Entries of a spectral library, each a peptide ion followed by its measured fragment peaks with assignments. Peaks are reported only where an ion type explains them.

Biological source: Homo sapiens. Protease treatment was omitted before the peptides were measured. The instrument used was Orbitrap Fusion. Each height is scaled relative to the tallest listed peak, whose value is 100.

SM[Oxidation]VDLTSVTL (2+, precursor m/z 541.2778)
86.097;60 imm(L/I)
132.103;37 y1
201.125;7 internal VT
215.141;10 y2-H2O
229.120;6 internal DL
233.152;72 y2
235.077;19 b2
247.111;4 internal M[Oxidation]V
316.132;15 b3-H2O
334.145;6 b3
362.141;4 internal M[Oxidation]VD
419.254;7 y4
449.174;11 b4
520.300;7 y5
532.275;9 precursor-H2O++
562.260;12 b5
599.309;7 b6-CH4SO
663.308;12 b6
732.329;14 b7-H2O
750.339;10 b7
831.399;28 b8-H2O
849.408;47 b8
932.443;16 b9-H2O
950.458;100 b9
Confidence: 0.99

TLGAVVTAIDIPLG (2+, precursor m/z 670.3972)
187.144;10 a2
189.123;5 y2
215.138;8 b2
272.160;8 b3
286.176;100 y3
401.202;7 internal TAID
442.267;7 b5
514.285;10 y5
627.377;14 y6
713.423;18 b8
799.454;10 y8
826.504;20 b9
941.532;19 b10
1036.601;13 b11-H2O
1054.616;100 b11
Confidence: 0.99